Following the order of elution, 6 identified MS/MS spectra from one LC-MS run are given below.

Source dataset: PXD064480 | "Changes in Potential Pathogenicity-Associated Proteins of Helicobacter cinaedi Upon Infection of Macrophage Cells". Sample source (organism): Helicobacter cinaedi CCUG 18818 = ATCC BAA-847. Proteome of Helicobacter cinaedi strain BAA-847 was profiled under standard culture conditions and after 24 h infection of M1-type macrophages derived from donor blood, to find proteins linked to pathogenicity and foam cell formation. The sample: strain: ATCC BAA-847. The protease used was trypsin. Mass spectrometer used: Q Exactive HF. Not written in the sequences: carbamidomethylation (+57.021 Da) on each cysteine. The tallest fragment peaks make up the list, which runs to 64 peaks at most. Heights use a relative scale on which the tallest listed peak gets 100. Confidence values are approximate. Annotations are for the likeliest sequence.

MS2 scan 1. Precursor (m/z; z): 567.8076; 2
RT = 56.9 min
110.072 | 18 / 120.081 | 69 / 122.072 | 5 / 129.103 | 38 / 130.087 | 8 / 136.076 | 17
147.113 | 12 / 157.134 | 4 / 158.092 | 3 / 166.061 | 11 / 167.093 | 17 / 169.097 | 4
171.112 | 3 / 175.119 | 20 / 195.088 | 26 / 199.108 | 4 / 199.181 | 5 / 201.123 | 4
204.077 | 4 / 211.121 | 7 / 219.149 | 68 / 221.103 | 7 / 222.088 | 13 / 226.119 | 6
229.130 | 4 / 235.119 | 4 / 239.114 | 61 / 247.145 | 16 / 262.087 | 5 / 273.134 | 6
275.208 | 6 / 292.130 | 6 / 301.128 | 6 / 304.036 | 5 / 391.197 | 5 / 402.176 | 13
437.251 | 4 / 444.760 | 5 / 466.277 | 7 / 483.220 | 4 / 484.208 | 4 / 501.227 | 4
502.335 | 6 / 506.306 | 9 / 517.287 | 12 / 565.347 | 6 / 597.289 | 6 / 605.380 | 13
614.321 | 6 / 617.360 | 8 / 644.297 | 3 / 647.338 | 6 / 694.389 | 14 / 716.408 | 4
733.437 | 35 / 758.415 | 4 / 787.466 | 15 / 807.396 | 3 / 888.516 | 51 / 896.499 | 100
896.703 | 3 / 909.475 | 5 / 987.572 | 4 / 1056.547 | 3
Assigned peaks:
m/z 175.119: y1 +R
m/z 506.306: y4 +FLA
m/z 605.380: y5 +V
m/z 733.437: y6 +Q
m/z 896.499: y7 +Y
m/z 517.287: y8(2+) +H
m/z 239.114: b2 +TH
m/z 402.176: b3 +Y
m/z 158.092: y1-NH3
m/z 229.130: y2-NH3
m/z 716.408: y6-NH3
m/z 221.103: b2-H2O
m/z 211.121: a2
m/z 219.149: internal VF-CO
m/z 247.145: internal VF
m/z 273.134: internal HY-CO
m/z 292.130: internal YQ
m/z 301.128: internal HY
m/z 391.197: internal YQV
m/z 110.072: immonium H
m/z 120.081: immonium F
m/z 136.076: immonium Y
Best match: THYQVFLAR, high, 99%
Modifications: none; Calculated mass: 1133.5982 Da; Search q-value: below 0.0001; Neutral mass: 1133.601 Da

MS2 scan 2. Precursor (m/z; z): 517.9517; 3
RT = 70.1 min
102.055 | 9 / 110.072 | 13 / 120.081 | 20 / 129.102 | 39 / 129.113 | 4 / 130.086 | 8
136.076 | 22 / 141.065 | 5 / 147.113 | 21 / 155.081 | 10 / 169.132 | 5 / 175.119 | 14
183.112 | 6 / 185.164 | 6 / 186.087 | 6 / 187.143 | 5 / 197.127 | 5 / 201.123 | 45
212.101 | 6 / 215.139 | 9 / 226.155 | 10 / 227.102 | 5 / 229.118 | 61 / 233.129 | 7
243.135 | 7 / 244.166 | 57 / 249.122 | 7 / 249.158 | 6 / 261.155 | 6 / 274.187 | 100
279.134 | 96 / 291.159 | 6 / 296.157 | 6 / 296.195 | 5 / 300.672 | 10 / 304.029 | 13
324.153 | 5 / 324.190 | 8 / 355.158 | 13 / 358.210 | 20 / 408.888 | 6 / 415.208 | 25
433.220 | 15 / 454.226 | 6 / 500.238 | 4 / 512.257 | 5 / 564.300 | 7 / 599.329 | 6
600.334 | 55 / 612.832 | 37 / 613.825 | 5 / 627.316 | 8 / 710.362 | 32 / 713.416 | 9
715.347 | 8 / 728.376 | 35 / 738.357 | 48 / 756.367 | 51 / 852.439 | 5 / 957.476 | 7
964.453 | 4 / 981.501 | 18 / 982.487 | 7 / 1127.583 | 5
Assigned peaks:
m/z 147.113: y1 +K
m/z 244.166: y2 +P
m/z 600.334: y5 +NLE
m/z 300.672: y5(2+)
m/z 564.300: y10(2+)
m/z 612.832: y11(2+) +P
m/z 408.888: y11(3+)
m/z 229.118: b2 +VE
m/z 129.102: y1-H2O
m/z 130.086: y1-NH3
m/z 226.155: y2-H2O
m/z 201.123: a2
m/z 454.226: internal NLEP
m/z 102.055: immonium E
Best match: VEVPGLNKDNLEPK, fairly high, 90%
Modifications: none; Calculated mass: 1550.8304 Da; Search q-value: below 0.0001; Neutral mass: 1550.833 Da

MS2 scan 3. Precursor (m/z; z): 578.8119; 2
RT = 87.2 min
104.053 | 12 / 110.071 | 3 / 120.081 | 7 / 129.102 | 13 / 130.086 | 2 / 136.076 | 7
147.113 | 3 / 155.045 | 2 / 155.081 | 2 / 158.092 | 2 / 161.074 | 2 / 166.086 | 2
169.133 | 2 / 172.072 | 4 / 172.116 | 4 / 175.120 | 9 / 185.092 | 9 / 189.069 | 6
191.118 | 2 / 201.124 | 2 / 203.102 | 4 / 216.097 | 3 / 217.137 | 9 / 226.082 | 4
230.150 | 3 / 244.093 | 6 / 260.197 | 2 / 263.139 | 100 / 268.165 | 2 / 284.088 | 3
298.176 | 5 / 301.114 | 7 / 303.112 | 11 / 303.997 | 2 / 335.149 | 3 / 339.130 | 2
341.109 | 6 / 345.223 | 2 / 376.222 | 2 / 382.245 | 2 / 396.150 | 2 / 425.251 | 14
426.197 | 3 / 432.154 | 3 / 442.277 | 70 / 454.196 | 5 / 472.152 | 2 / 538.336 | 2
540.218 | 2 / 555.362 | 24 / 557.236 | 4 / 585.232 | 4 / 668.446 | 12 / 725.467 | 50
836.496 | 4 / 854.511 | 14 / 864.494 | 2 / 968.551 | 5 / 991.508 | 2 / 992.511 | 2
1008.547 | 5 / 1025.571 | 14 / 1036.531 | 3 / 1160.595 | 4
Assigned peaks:
m/z 175.120: y1 +R
m/z 345.223: y3 +GL
m/z 442.277: y4 +P
m/z 555.362: y5 +I
m/z 668.446: y6 +L
m/z 725.467: y7 +G
m/z 854.511: y8 +E
m/z 968.551: y9 +N
m/z 1025.571: y10 +G
m/z 189.069: b2 +MG
m/z 303.112: b3 +N
m/z 432.154: b4 +E
m/z 158.092: y1-NH3
m/z 425.251: y4-NH3
m/z 538.336: y5-NH3
m/z 836.496: y8-H2O
m/z 1008.547: y10-NH3
m/z 472.152: b5-NH3
m/z 585.232: b6-NH3
m/z 161.074: a2
m/z 155.081: internal PG
m/z 172.072: internal GN
m/z 216.097: internal NE-CO
m/z 226.082: internal NE-H2O
m/z 244.093: internal NE
m/z 268.165: internal IPG
m/z 301.114: internal GNE
m/z 104.053: immonium M
Best match: MGNEGLIPGLR, high, 99%
Modifications: none; Calculated mass: 1155.6070 Da; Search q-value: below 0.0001; Neutral mass: 1155.609 Da

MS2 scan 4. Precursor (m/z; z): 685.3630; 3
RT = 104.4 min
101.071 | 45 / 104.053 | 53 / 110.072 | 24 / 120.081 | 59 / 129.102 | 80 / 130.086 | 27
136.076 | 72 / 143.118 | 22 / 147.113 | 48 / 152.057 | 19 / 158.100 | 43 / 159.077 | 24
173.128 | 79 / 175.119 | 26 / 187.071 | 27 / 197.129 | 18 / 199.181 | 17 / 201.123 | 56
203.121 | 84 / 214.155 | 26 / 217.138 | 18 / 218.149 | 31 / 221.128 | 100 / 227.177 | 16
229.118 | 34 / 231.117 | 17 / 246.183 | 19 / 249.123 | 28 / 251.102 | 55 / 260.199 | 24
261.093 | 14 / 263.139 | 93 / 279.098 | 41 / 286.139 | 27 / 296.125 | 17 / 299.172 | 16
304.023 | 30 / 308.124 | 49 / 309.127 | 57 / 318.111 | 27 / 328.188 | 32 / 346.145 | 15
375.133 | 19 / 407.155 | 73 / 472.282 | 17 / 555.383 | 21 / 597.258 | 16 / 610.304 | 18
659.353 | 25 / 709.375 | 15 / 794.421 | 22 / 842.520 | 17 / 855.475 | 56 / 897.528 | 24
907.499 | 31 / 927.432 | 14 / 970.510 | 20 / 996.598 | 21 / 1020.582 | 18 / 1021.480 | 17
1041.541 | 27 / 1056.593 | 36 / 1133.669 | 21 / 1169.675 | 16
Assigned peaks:
m/z 147.113: y1 +K
m/z 260.199: y2 +L
m/z 472.282: y4 +PD
m/z 794.421: y7 +GHQ
m/z 907.499: y8 +I
m/z 1020.582: y9 +I
m/z 1133.669: y10 +L
m/z 249.123: b2 +TF
m/z 129.102: y1-H2O
m/z 130.086: y1-NH3
m/z 231.117: b2-H2O
m/z 221.128: a2
m/z 101.071: immonium Q
m/z 104.053: immonium M
m/z 110.072: immonium H
m/z 120.081: immonium F
Best match: TFMEAQNVLIIGHQPDLK, fairly high, 90%
Modifications: none; Calculated mass: 2053.0666 Da; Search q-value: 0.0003; Neutral mass: 2053.067 Da

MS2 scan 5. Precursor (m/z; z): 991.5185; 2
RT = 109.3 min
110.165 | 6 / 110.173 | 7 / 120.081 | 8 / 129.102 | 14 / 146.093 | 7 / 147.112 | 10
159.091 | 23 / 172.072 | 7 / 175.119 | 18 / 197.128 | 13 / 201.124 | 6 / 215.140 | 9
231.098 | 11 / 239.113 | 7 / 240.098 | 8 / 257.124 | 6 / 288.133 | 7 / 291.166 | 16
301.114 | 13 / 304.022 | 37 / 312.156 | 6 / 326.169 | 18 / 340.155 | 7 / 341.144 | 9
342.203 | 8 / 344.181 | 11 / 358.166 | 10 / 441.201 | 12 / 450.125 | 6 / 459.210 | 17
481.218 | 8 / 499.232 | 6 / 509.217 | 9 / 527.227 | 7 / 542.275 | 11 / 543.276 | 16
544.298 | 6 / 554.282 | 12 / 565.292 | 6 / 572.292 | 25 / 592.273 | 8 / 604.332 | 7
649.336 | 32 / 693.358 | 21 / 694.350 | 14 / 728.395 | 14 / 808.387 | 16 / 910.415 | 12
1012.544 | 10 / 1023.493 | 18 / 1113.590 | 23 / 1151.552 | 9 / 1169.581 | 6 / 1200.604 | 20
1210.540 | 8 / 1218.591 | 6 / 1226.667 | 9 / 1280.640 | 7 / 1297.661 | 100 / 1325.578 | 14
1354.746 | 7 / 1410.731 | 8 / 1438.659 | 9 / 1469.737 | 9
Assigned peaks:
m/z 175.119: y1 +R
m/z 728.395: y6
m/z 1012.544: y9 +GVQ
m/z 1113.590: y10 +T
m/z 1226.667: y11 +I
m/z 1354.746: y12 +Q
m/z 172.072: b2 +NG
m/z 301.114: b3 +E
Best match: NGEIVDQITGVQPEDVIR, fairly high, 90%
Modifications: none; Calculated mass: 1981.0116 Da; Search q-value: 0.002; Neutral mass: 1981.022 Da
Probably co-isolated: ITELDLPPQELESEIQK (2+), giving y1 147.112, b2 215.140, b3 344.181, b5 572.292, y5 604.332, y10 1200.604, y11 1297.661

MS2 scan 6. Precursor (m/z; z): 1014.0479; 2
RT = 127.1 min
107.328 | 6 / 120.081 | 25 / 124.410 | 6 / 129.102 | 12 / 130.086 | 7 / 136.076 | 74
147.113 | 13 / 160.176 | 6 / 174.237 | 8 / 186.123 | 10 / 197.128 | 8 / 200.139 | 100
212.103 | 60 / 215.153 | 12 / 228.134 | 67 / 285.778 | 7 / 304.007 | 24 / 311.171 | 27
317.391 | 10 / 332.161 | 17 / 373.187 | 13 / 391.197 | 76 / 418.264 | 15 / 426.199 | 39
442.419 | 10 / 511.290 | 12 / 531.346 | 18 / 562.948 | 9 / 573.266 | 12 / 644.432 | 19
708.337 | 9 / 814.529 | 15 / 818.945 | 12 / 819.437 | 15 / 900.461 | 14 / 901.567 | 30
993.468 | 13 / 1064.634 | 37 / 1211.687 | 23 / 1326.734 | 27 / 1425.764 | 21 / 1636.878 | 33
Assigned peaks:
m/z 147.113: y1 +K
m/z 418.264: y4 +SAL
m/z 531.346: y5 +L
m/z 644.432: y6 +I
m/z 814.529: y8 +GI
m/z 901.567: y9 +S
m/z 1064.634: y10 +Y
m/z 1211.687: y11 +F
m/z 1326.734: y12 +D
m/z 1425.764: y13 +V
m/z 1636.878: y15 +PN
m/z 818.945: y15(2+)
m/z 900.461: y16(2+) +Y
m/z 228.134: b2 +NL
m/z 391.197: b3 +Y
m/z 129.102: y1-H2O
m/z 130.086: y1-NH3
m/z 373.187: b3-H2O
m/z 200.139: a2
m/z 212.103: internal PN
m/z 311.171: internal PNV
m/z 426.199: internal PNVD
m/z 573.266: internal PNVDF
m/z 120.081: immonium F
m/z 136.076: immonium Y
Best match: NLYPNVDFYSGIILSALK, high, 99%
Modifications: none; Calculated mass: 2026.0775 Da; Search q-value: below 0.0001; Neutral mass: 2026.081 Da